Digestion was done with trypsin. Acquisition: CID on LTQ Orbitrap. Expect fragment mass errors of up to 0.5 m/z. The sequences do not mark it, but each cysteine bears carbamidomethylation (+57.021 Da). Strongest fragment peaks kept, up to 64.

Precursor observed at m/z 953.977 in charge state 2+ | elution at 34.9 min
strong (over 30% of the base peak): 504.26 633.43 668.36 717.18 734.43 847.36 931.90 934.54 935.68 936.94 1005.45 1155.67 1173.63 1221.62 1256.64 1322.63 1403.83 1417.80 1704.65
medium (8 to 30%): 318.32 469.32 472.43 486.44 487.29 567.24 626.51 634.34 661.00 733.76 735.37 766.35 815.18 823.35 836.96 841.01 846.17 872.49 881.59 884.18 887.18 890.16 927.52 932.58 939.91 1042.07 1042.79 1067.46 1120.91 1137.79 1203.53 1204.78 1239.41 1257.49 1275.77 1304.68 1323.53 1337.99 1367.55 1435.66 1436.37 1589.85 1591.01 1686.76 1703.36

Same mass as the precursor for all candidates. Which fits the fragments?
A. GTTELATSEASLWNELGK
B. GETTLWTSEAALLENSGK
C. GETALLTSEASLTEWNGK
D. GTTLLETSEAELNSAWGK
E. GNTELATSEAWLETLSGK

C, which is GETALLTSEASLTEWNGK. The number of matched b and y ions is 3 for A, 2 for B, 15 for C, 3 for D and 4 for E.

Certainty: 99%
Ions assigned: 318.32: y3; 504.26: y4; 633.43: y5; 734.43: y6; 847.36: y7; 934.54: y8; 1005.45: y9; 1221.62: y11; 1322.63: y12; 1435.66: y13; 472.43: b5; 1173.63: b12; 1403.83: b14; 1589.85: b15; 487.29: y4-NH3; 1203.53: y11-H2O; 1304.68: y12-H2O; 668.36: b7-H2O; 1155.67: b12-H2O; 1256.64: b13-H2O; 1686.76: b16-NH3; 634.34: y5 isotope; 735.37: y6 isotope; 1257.49: b13-H2O isotope; 1323.53: y12 isotope; 1591.01: b15 isotope